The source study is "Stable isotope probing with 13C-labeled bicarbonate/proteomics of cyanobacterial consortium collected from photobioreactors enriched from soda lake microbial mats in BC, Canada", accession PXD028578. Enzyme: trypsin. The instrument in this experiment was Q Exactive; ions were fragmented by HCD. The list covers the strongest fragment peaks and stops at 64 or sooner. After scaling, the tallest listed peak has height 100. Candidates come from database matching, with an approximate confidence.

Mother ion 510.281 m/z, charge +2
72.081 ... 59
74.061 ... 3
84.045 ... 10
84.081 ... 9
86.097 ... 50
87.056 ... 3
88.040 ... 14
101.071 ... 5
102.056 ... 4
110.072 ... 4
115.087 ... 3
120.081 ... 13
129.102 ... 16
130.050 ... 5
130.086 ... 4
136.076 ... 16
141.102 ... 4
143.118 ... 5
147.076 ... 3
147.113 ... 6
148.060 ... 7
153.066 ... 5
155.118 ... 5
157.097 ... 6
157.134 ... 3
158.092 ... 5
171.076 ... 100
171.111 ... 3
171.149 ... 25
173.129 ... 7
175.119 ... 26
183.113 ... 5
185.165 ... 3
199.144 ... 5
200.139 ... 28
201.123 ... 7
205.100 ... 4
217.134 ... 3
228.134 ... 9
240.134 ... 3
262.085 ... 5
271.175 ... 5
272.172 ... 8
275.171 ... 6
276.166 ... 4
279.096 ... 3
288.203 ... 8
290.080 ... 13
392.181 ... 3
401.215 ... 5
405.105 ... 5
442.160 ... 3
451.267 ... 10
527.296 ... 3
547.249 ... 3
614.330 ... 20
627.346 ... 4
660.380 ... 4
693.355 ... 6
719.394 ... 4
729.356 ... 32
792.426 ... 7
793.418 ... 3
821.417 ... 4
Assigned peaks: 72.081 (imm(V)), 84.045 (imm(E-H2O)), 84.081 (imm(K-NH3)), 86.097 (imm(L/I)), 87.056 (a1), 102.056 (imm(E)), 120.081 (imm(F)), 129.102 (y1-H2O), 130.086 (y1-NH3), 147.113 (y1), 200.139 (a2), 228.134 (b2), 451.267 (b5-H2O), 693.355 (y7), 792.426 (y8)
Interpretation: NIVAAGFAEK
Confidence in the match: 90%
Mods: none; Chemical formula: C46H74N12O14; Share of listed intensity explained: 35%; Cleavages seen: 3 of 9; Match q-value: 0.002; Measured neutral mass: 1018.547 Da; Residues the ladder does not order: N1-I2, A4-E9